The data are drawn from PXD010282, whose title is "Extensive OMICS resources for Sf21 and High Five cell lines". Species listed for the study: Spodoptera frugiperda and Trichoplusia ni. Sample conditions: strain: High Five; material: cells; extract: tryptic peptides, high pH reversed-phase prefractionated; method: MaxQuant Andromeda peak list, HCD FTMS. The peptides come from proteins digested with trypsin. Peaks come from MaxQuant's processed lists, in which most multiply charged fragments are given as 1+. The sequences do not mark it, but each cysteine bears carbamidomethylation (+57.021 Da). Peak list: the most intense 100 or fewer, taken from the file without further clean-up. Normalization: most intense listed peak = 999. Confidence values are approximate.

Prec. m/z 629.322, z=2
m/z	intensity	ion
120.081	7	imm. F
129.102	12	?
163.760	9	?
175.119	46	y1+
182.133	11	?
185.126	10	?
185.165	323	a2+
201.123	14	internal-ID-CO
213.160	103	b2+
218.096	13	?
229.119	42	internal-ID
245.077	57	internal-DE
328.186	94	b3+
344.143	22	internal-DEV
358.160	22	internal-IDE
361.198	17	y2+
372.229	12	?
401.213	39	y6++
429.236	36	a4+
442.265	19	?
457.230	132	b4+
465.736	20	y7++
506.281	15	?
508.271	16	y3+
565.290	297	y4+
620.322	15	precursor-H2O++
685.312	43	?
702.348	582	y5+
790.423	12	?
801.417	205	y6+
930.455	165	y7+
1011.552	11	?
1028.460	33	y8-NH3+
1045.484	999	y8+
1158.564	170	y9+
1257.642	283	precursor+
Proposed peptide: VIDEVHGFWR
How sure: almost certain, 99%
Theoretical neutral mass: 1256.6302 Da | Bonds covered: 9 of 9 | Protein's organism: Trichoplusia ni | Order taken from the database: none